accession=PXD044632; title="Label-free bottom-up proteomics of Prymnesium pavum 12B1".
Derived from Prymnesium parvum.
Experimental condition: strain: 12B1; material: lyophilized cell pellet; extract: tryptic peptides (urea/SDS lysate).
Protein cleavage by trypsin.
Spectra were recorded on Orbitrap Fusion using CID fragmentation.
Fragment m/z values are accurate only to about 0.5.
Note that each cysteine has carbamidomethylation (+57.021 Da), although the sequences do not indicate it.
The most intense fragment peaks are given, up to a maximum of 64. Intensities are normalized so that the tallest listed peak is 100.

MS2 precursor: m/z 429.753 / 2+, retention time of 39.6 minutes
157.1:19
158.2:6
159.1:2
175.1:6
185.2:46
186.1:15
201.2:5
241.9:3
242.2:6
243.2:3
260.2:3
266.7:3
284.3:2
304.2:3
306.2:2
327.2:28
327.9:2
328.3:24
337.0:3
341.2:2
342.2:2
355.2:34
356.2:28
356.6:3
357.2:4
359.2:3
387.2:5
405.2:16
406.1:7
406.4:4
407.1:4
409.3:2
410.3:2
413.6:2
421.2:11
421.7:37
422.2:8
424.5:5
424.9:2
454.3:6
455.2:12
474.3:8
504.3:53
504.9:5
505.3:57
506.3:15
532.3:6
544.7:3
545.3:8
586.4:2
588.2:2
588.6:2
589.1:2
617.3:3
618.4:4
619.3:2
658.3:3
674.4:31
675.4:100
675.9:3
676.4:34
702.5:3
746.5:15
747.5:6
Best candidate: IAGIVTER 0.99
Molecular formula: C37H67N11O12
Calculated mass: 857.4971 Da
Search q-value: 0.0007
Source protein: CBS domain-containing protein (AB1Y20_004148, A0AB34J731)
Residues: 81-88
Species: Prymnesium parvum
Order not fixed by the main ion series: I1-A2
Explained peaks: 157.1 is a(2) or y(1)-H2O | 175.1 is y(1) | 185.2 is b(2) | 242.2 is b(3) | 304.2 is y(2) | 327.2 is a(4) | 355.2 is b(4) | 387.2 is y(3)-H2O | 405.2 is y(3) | 421.7 is precursor-NH3²⁺ | 454.3 is b(5) | 504.3 is y(4) | 617.3 is y(5) | 674.4 is y(6)